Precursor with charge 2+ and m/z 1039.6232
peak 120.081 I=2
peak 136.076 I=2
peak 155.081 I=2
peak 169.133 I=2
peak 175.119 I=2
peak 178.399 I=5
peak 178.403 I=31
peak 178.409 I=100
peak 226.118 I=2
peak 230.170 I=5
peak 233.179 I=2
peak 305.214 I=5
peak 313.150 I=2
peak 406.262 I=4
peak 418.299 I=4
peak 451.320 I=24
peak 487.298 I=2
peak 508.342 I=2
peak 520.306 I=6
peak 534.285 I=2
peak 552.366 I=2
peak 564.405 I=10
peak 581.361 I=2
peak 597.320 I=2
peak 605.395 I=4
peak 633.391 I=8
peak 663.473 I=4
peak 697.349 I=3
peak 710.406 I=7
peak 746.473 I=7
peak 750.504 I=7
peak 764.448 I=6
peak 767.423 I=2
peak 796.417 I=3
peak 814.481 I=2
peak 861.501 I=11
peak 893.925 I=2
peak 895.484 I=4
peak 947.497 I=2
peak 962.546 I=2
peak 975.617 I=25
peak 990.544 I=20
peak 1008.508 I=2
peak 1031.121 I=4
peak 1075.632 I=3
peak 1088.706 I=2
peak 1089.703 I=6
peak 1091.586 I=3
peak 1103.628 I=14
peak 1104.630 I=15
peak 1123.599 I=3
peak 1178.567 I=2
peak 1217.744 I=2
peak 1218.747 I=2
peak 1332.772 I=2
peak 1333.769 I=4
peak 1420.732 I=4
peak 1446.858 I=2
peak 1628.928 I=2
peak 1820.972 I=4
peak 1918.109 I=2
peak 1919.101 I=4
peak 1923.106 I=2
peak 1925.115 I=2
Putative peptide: [TMTpro]-TNLLDELPQSVLK[TMTpro]
Confidence: high
Formula: C81[13C]14H162N18[15N]4O28; Calculated mass: 2077.2280 Da; Precursor error: +1.8 ppm; Explained intensity: 42%; Source protein: Serine/threonine-protein kinase VRK2 (VRK2, Q86Y07); Location: 265-277; Stretches of unproven order: P8-Q9
Peak annotations:
305.21 intact tag
313.15 int PQS
406.26 b1
451.32 y1
520.31 b2
564.41 y2
605.40 a3
633.39 b3
663.47 y3
746.47 b4
750.50 y4
861.50 b5
962.55 a6
975.62 y6
990.54 b6
1075.63 a7
1088.71 y7
1103.63 b7
1104.63 b7 isotope
1217.74 y8
1218.75 y8 isotope
1332.77 y9

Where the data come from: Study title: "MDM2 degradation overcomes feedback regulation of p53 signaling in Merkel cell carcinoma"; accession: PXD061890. Sample origin: Homo sapiens. Digested with trypsin. Instrument used: Orbitrap Fusion Lumos. Fragmentation used: HCD.